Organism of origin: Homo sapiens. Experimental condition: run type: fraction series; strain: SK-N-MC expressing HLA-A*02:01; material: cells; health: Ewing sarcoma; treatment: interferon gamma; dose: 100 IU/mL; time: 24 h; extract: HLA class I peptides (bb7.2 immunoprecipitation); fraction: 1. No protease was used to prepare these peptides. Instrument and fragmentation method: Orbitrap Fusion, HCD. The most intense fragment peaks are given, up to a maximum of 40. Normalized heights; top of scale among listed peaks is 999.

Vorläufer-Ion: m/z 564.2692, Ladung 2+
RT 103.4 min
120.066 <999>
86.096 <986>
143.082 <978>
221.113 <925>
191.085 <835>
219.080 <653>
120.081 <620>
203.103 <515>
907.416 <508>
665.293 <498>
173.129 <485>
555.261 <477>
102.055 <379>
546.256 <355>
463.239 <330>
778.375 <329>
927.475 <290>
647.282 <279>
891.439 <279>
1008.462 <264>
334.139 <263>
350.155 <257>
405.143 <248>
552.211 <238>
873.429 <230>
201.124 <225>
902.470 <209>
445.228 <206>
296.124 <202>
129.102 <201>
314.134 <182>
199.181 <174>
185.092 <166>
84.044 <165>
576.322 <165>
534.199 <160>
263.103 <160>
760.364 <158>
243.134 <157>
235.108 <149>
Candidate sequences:
1. SMADFLLETT | 99%
Modified residues: none; Chemical formula: C49H78N10O18S; Monoisotopic mass: 1126.5216 Da; Precursor error: +2.0 ppm; Share of listed intensity explained: 75%; Backbone bonds with an ion: 7 of 9; Protein match: HAUS augmin-like complex subunit 6 (HAUS6, Q7Z4H7); Neutral mass: 1126.524 Da; Residues whose order the peaks leave open: S1-M2, A3-D4
Marked peaks:
120.066  y1+
86.096  imm(L/I)
221.113  y2+
191.085  a2+
219.080  b2+
120.081  imm(F)
203.103  y2-H2O+
907.416  b8+
665.293  b6+
555.261  precursor-H2O++
102.055  y1-H2O+
463.239  y4+
778.375  b7+
647.282  b6-H2O+
891.439  y8-H2O+
1008.462  b9+
334.139  int ADF
350.155  y3+
405.143  b4+
552.211  b5+
445.228  y4-H2O+
84.044  imm(E-H2O)
576.322  y5+
534.199  b5-H2O+
263.103  int DF
760.364  b7-H2O+
243.134  int LE
235.108  int DF-CO